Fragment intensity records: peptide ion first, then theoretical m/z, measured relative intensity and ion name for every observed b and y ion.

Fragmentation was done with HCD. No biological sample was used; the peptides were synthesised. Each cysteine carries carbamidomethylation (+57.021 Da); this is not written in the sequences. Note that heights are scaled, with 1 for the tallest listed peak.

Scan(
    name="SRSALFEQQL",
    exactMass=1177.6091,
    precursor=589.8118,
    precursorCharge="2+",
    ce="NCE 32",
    mzs=np.array([132.102,244.140,260.160,331.685,396.206,402.210,515.294,524.265,662.362,791.405,919.463,1047.522]),
    intensities=np.array([0.14,0.05,0.19,0.04,0.10,0.10,0.61,0.03,0.90,1.00,0.60,0.13]),
    label=["y1","b2","y2","b6^2+","b7^2+","b4","b5","b9^2+","b6","b7","b8","b9"]
)

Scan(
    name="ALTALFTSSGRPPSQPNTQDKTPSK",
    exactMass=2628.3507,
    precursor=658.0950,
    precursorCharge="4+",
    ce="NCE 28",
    mzs=np.array([147.113,185.128,286.176,331.198,357.213,470.297,558.288,601.830,608.978,622.318,637.989,671.671,675.367,720.694,758.389,806.428,815.750,869.448,913.973,956.480,1007.003,1080.538]),
    intensities=np.array([0.32,0.72,0.47,0.20,0.25,0.10,0.21,0.14,0.12,0.12,0.27,0.65,0.47,1.00,0.57,0.30,0.35,0.25,0.20,0.55,0.65,0.22]),
    label=["y1","b2","b3","y3","b4","b5","y10^2+","b12^2+","y17^3+","y11^2+","y18^3+","y19^3+","y6","y20^3+","y21^3+","b16^2+","y23^3+","y16^2+","b18^2+","y18^2+","y19^2+","y20^2+"]
)

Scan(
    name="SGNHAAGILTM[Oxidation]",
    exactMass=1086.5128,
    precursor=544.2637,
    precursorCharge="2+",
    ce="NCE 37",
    mzs=np.array([166.053,267.101,380.185,396.163,467.200,538.237,595.258,708.342,821.426]),
    intensities=np.array([1.00,0.22,0.02,0.06,0.14,0.07,0.21,0.17,0.04]),
    label=["y1","y2","y3","b4","b5","b6","b7","b8","b9"]
)

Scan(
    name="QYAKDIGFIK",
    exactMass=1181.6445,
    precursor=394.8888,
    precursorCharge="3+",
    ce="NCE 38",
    mzs=np.array([147.113,204.136,232.647,260.197,292.129,363.166,407.265,410.750,446.269,462.235,464.287,491.261,577.371,606.288,692.398,820.493,891.530]),
    intensities=np.array([1.00,0.04,0.01,0.67,0.02,0.02,0.11,0.02,0.01,0.01,0.42,0.01,0.08,0.04,0.11,0.01,0.01]),
    label=["y1","y3^2+","y4^2+","y2","b2","b3","y3","y7^2+","y8^2+","b8^2+","y4","b4","y5","b5","y6","y7","y8"]
)

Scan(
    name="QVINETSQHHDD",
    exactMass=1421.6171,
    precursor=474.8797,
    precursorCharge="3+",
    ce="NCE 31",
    mzs=np.array([134.045,228.134,249.072,262.098,369.644,386.131,420.168,484.689,523.190,541.710,598.252,651.248,738.280,839.328,968.370,1082.413]),
    intensities=np.array([0.20,0.38,0.20,0.04,0.16,0.70,0.35,0.24,0.66,0.97,0.37,0.16,1.00,0.80,0.24,0.26]),
    label=["y1","b2","y2","y4^2+","y6^2+","y3","y7^2+","y8^2+","y4","y9^2+","y10^2+","y5","y6","y7","y8","y9"]
)

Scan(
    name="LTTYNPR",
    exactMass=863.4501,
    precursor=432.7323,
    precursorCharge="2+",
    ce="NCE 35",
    mzs=np.array([175.119,215.139,272.172,386.215,549.278,650.326,751.373]),
    intensities=np.array([0.62,0.20,0.21,0.24,0.37,1.00,0.54]),
    label=["y1","b2","y2","y3","y4","y5","y6"]
)

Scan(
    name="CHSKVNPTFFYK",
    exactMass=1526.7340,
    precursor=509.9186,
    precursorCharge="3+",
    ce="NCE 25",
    mzs=np.array([147.113,298.097,306.650,310.176,363.671,401.710,412.198,457.245,458.732,462.721,513.224,536.256,572.313,604.313,609.790,612.292,615.830,684.359,691.322,705.361,726.335,802.413,916.456,1015.525]),
    intensities=np.array([0.27,0.16,0.02,0.11,0.05,0.38,0.04,0.07,0.04,0.04,0.04,0.10,0.03,0.14,0.16,0.10,0.28,0.06,0.04,0.10,0.08,1.00,0.03,0.04]),
    label=["y1","b2","b5^2+","y2","b6^2+","y6^2+","b7^2+","y3","y7^2+","b8^2+","b4","b9^2+","y9^2+","y4","b10^2+","b5","y10^2+","y11^2+","b11^2+","y5","b6","y6","y7","y8"]
)

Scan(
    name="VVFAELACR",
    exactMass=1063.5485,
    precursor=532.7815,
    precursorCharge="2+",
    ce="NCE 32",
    mzs=np.array([175.119,199.144,260.139,324.660,335.150,346.213,360.179,406.187,417.250,433.713,483.247,519.271,546.292,648.313,659.376,719.350,866.419,965.487]),
    intensities=np.array([0.07,0.55,0.01,0.01,0.07,0.10,0.01,0.21,0.02,0.03,0.01,0.30,0.01,0.41,0.01,0.46,1.00,0.06]),
    label=["y1","b2","y4^2+","y5^2+","y2","b3","y6^2+","y3","b4","y7^2+","y8^2+","y4","b5","y5","b6","y6","y7","y8"]
)

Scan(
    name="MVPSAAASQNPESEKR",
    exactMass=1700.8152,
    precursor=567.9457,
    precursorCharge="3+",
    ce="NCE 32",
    mzs=np.array([152.111,175.119,231.116,260.148,303.214,328.169,373.196,415.201,430.217,432.257,486.238,494.246,519.289,537.762,573.281,608.799,644.318,648.331,687.834,736.360,745.384,785.895,843.403,859.427,987.485,1074.517,1145.555,1216.592,1287.629,1374.661]),
    intensities=np.array([0.01,0.08,0.24,0.01,0.11,0.02,0.31,0.01,0.07,0.03,0.04,0.02,0.15,0.11,0.16,0.19,0.32,0.07,0.44,1.00,0.58,0.02,0.02,0.21,0.07,0.18,0.12,0.05,0.03,0.03]),
    label=["y2^2+","y1","b2","y4^2+","y2","b3","y6^2+","b4","y7^2+","y3","b5","y8^2+","y4","y9^2+","y10^2+","y11^2+","y12^2+","y5","y13^2+","y14^2+","y6","y15^2+","b9","y7","y8","y9","y10","y11","y12","y13"]
)

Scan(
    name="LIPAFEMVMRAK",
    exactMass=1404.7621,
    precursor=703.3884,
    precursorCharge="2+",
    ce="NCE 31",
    mzs=np.array([147.113,218.150,227.175,374.251,505.292,506.259,541.778,590.304,604.360,646.846,671.376,735.400,864.443,1011.511,1082.549,1179.601]),
    intensities=np.array([0.04,0.01,0.06,0.02,0.04,0.05,0.05,1.00,0.06,0.03,0.01,0.09,0.08,0.14,0.06,0.22]),
    label=["y1","y2","b2","y3","y4","y8^2+","y9^2+","y10^2+","y5","y11^2+","b6","y6","y7","y8","y9","y10"]
)